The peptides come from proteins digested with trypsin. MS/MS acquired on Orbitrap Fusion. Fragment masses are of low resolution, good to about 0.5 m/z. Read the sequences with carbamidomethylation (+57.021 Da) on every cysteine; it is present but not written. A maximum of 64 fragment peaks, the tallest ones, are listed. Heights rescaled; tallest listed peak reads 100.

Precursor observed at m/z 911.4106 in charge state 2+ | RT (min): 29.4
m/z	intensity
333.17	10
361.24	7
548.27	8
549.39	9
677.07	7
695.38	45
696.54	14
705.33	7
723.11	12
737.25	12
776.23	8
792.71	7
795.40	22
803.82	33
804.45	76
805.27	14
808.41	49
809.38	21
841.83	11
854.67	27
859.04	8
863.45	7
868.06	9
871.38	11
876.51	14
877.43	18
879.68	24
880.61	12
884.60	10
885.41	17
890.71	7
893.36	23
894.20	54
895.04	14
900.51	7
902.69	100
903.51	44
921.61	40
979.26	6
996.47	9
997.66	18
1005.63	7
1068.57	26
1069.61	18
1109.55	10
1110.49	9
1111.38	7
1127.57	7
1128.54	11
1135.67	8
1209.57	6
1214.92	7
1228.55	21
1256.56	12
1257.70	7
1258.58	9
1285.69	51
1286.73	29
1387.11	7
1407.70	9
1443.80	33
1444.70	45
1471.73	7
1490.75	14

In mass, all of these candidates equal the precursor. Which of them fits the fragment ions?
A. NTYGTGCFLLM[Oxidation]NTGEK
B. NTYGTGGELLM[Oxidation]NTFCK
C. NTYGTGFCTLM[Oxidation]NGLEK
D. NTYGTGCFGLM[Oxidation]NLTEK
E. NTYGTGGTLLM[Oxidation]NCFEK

Best fit: A

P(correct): 99%
Labelled peaks: precursor-18^2+ at 902.69, y(11) at 1285.69, y(7) at 808.41, y(6) at 695.38, y(8) at 921.61, y(13) at 1443.80, y(14)^2+ at 803.82, y(11) iso1 at 1286.73, y(15)^2+ at 854.67, y(9) at 1068.57, y(7) iso1 at 809.38, y(10) at 1228.55, y(9) iso1 at 1069.61, y(6) iso1 at 696.54, b(7)-17 at 737.25, b(11)-18 at 1256.56, y(3) at 333.17, b(10)-18 at 1109.55, b(9)-18 at 996.47, y(5) at 548.27, b(13)-18 at 1471.73, b(3)-18 at 361.24, b(10) at 1127.57